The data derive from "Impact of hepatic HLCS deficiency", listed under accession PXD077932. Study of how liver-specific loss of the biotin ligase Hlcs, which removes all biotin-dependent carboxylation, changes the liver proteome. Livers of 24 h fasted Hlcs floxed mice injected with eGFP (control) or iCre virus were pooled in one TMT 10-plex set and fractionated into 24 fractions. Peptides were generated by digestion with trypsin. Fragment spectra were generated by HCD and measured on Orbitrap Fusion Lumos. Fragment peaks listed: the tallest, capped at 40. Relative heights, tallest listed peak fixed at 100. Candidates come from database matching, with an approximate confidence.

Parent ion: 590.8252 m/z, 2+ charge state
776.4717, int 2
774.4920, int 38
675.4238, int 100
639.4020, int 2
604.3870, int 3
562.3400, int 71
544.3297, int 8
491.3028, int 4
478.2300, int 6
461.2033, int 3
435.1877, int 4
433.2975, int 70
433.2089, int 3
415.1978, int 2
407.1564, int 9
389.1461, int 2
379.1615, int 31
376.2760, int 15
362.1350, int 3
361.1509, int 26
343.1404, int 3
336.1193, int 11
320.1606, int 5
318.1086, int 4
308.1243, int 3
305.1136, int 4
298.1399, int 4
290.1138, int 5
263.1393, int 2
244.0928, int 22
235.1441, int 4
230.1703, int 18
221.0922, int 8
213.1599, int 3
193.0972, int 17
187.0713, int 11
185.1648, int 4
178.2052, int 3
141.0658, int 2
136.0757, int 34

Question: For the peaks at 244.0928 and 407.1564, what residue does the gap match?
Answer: Measured gap 163.0636 versus residue mass 163.0633: a match to tyrosine (Y).

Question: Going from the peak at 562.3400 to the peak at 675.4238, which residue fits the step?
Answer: A residue mass of 113.0841, that of leucine or isoleucine (L/I), matches the observed gap of 113.0838.

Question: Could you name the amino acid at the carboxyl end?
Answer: Lysine, i.e. K.

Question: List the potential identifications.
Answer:
1) ADGYVLEGK(tmt) - 99%

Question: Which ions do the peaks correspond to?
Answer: {"675.4238": "y4", "562.3400": "y3", "433.2975": "y2", "774.4920": "y5", "136.0757": "imm Y", "379.1615": "a4", "244.0928": "b3", "230.1703": "whole tag", "193.0972": "int GY-CO", "376.2760": "y1", "336.1193": "int DGY", "187.0713": "b2", "407.1564": "b4", "544.3297": "y3-H2O", "221.0922": "int GY", "320.1606": "int GYV", "185.1648": "int VL-CO", "235.1441": "int YV-CO", "435.1877": "int DGYV", "213.1599": "int VL", "389.1461": "b4-H2O", "263.1393": "int YV"}